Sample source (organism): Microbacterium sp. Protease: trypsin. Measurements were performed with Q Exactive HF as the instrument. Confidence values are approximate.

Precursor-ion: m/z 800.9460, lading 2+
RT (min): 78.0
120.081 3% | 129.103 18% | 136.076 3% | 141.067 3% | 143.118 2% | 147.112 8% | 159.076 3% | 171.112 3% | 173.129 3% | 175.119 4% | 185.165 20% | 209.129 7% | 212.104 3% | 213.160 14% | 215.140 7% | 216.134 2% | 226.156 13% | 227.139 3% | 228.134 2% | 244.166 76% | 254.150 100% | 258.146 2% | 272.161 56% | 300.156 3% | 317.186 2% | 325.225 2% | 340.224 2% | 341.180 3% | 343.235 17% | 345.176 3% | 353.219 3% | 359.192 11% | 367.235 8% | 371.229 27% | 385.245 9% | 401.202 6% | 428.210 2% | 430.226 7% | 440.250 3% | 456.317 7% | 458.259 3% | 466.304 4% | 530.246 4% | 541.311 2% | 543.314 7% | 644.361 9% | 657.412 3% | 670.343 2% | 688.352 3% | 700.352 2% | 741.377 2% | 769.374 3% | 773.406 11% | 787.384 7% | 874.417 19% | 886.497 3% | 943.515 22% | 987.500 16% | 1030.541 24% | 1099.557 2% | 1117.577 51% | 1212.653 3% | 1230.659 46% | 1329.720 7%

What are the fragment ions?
{"147.112": "y1 +K", "244.166": "y2 +P", "359.192": "y3 +D", "430.226": "y4 +A", "543.314": "y5 +L", "644.361": "y6 +T", "773.406": "y7 +E", "886.497": "y8 +I", "943.515": "y9 +G", "1030.541": "y10 +S", "1117.577": "y11 +S", "1230.659": "y12 +L", "1329.720": "y13 +V", "159.076": "b2 +GT", "272.161": "b3 +L", "371.229": "b4 +V", "129.103": "y1-H2O", "226.156": "y2-H2O", "227.139": "y2-NH3", "341.180": "y3-H2O", "1099.557": "y11-H2O", "1212.653": "y12-H2O", "141.067": "b2-H2O", "254.150": "b3-H2O", "353.219": "b4-H2O", "466.304": "b5-H2O", "343.235": "a4", "143.118": "GI-CO internal", "171.112": "GI internal", "185.165": "LV-CO internal", "213.160": "LV internal", "215.140": "TL internal", "258.146": "SGI internal", "300.156": "GIE internal", "345.176": "LSSG internal", "401.202": "GIET internal"}

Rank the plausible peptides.
GTLVLSSGIETLADPK (99%)

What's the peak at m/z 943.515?
The peak at m/z 943.515 is assigned to y9, which represents the last 9 residues (GIETLADPK), charge 1+.

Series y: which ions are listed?
y1, y2, y3, y4, y5, y6, y7, y8, y9, y10, y11, y12 and y13.

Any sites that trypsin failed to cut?
None were missed.